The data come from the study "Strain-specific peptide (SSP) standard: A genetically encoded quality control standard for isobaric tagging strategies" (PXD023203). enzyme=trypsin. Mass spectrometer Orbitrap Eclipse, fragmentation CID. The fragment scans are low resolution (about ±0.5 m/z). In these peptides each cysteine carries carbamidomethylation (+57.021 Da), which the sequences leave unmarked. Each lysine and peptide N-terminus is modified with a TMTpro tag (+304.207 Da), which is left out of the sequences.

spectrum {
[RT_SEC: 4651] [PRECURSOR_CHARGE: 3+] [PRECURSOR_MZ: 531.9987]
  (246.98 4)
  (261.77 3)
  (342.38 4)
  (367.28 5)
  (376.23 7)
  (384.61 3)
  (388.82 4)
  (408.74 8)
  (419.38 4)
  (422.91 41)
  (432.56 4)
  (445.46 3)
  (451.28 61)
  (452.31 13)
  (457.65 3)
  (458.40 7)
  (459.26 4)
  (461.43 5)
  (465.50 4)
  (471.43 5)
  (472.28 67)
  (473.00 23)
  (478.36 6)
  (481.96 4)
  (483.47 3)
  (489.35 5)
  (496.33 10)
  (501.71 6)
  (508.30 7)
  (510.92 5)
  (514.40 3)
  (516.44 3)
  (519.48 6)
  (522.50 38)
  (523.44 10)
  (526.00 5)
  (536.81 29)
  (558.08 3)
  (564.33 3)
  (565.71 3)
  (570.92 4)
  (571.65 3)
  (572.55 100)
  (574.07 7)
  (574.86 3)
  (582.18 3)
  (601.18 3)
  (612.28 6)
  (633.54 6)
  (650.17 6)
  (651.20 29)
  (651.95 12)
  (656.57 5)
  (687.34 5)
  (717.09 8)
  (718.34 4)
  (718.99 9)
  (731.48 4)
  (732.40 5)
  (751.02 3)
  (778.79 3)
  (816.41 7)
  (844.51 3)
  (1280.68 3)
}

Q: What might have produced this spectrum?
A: INAQLVEAK
Reliability: near certain
Other contenders: none found

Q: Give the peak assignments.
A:
ion	m/z
y1	451.28
y2	522.50
y3	651.20
y6++	496.33
b4	731.48
b5	844.51
b5++	422.91
b6++	472.28
b7++	536.81
b8++	572.55
b2-H2O	514.40
y1 13C	452.31
y2 13C	523.44